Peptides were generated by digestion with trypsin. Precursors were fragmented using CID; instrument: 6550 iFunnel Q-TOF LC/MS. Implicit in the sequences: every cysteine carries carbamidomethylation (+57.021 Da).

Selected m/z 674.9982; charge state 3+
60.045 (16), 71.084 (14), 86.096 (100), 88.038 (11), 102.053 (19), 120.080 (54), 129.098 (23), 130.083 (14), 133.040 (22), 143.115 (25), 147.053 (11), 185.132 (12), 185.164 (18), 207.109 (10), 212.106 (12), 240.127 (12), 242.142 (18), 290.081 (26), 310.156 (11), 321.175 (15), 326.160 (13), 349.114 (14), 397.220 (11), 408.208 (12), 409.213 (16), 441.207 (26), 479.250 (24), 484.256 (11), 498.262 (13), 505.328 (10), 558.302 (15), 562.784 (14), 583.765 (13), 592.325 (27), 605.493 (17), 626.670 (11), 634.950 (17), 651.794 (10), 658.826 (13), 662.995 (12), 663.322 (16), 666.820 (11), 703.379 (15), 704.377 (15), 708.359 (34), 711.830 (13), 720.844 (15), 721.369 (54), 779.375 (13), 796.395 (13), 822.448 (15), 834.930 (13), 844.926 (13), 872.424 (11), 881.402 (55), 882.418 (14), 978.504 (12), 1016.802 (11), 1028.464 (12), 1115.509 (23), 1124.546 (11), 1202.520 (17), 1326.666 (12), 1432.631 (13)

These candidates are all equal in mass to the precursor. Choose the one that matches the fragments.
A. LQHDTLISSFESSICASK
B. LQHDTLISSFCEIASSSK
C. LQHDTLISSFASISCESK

B (LQHDTLISSFCEIASSSK).

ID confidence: high, 99%
Fragment assignments:
321.175  y3
408.208  y4
479.250  y5
240.127  y5^2
592.325  y6
721.369  y7
881.402  y8
441.207  y8^2
1028.464  y9
1115.509  y10
1202.520  y11
708.359  b6
498.262  b9^2
882.418  y16-H2O^2
978.504  b9-NH3
562.784  b10-H2O^2
290.081  internal-CE
60.045  S immonium
86.096  L/I immonium
88.038  D immonium
120.080  F immonium